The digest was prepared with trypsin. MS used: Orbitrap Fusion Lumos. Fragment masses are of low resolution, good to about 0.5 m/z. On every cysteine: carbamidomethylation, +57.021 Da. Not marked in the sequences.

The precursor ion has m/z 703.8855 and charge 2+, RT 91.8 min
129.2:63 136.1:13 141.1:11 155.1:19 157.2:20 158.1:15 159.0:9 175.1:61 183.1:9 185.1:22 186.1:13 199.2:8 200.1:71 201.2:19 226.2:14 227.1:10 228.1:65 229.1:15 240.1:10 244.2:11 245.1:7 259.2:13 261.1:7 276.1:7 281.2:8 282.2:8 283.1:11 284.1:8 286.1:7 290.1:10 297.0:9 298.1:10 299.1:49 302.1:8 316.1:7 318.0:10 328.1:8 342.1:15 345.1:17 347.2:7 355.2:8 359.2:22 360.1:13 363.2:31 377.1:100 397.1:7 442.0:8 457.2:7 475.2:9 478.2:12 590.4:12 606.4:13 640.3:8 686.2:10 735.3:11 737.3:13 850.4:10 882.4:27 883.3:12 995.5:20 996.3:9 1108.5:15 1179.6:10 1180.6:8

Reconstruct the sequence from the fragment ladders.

The neutral mass is 1405.756 Da for the 2+ precursor at m/z 703.8855.

In the y series, reading runs from the C-terminus and begins at water plus a proton (19.018):
y1 175.1: +156.1 = R
y2 276.1: +101.0 = T
y3 363.2: +87.1 = S
y4 478.2: +115.0 = D
y5 606.4: +128.2 = K/Q
y6 735.3: +128.9 = E
y7 882.4: +147.1 = F
y8 995.5: +113.1 = L/I
y9 1108.5: +113.0 = L/I
y10 1179.6: +71.1 = A
From the last y ion to the whole peptide (MH+): 227.2 = a mass that would fit A + R, or K/Q + V, or L/I + N

From a start of one proton (1.007), the b ions read from the N-terminal end:
b2 228.1: +227.1 = a mass that would fit A + R, or K/Q + V, or L/I + N
b3 299.1: +71.0 = A

Partial sequence: [227.1 Da]ALLFE(K/Q)DSTR. L = Leu or Ile.

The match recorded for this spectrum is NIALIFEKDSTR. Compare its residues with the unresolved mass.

NI weighs 227.127, for the gap of 227.1.
Calculated mass 1405.757 Da; observed 1405.756 Da.

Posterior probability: 0.99
Peaks accounted for: a_2 = 200.1, b_2 = 228.1, y_1 = 175.1, b_3 = 299.1, y_3 = 363.2, y_7 = 882.4, y_8 = 995.5, y_1-H2O = 157.2, y_3-H2O = 345.1, y_9 = 1108.5, y_5 = 606.4, y_2-NH3 = 259.2, y_7 iso1 = 883.3, y_4 = 478.2, y_10++ = 590.4, y_6 = 735.3, y_10 = 1179.6, y_8 iso1 = 996.3, b_3-H2O = 281.2, y_7++ = 442.0, y_10 iso1 = 1180.6, y_2 = 276.1